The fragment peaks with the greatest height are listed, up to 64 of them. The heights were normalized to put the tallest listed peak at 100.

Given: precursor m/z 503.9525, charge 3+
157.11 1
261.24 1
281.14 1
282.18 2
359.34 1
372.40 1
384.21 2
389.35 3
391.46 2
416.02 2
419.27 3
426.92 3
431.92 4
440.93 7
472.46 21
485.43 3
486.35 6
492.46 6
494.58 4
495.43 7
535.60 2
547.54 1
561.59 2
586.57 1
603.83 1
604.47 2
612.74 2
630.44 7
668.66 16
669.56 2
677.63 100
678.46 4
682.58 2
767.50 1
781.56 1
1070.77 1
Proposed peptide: GVFHPQTLQLIEK (almost certain)
Modifications: none
Mass error: +0.4 ppm
Share of listed intensity explained: 63%
Bond coverage: 4 of 12
Neutral mass: 1508.836 Da
Residues the ladder does not order: G1-V2, F3-T7, Q9-L10, I11-K13
Labelled peaks: y(3) = 389.35, y(5) = 630.44, y(11)²⁺ = 677.63, b(7) = 767.50, b(7)²⁺ = 384.21, b(8)²⁺ = 440.93, b(10)²⁺ = 561.59, y(11)-H2O²⁺ = 668.66, b(8)-H2O²⁺ = 431.92

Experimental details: The origin of the sample is Arabidopsis thaliana. The proteins were cleaved with trypsin. The mass spectrometer used for acquisition was LTQ Orbitrap Velos. Expect fragment mass errors of up to 0.5 m/z.